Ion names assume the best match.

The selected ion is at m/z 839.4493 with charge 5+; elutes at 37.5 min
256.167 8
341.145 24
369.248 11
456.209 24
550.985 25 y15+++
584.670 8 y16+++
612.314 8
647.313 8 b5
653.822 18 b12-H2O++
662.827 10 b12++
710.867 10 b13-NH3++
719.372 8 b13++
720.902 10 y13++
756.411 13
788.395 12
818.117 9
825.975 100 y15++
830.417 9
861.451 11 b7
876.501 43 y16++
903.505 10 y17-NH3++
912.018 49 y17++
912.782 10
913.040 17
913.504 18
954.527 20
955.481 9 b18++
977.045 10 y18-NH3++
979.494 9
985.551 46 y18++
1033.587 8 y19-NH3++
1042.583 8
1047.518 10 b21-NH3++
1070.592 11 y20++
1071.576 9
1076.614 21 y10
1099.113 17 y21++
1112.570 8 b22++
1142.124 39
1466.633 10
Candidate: LKM(ox)EELTGGTFTISSLGQSGGLFATPIINHPEVGILGVHR (prob. 90%)
Elemental formula: C187H302N50O57S; Precursor error: +2.6 ppm; Order taken from the database: L1-E5, L6-T7, G8-T12, S14-Q18, G21-L22, P26-I27, I28-H30, P31-R40

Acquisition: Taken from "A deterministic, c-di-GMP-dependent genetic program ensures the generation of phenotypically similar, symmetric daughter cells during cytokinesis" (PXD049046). Material from Myxococcus xanthus was analysed. Experimental condition: material: cells; treatment: biotin 100 µM and cephalexin 35 µg/ml; time: 4 h; medium: 1% CTT liquid medium; extract: streptavidin enrichment of biotinylated proteins, on-bead tryptic digest. Peptides were produced with trypsin as the protease. Mass spectrometer Orbitrap Exploris 480, fragmentation HCD.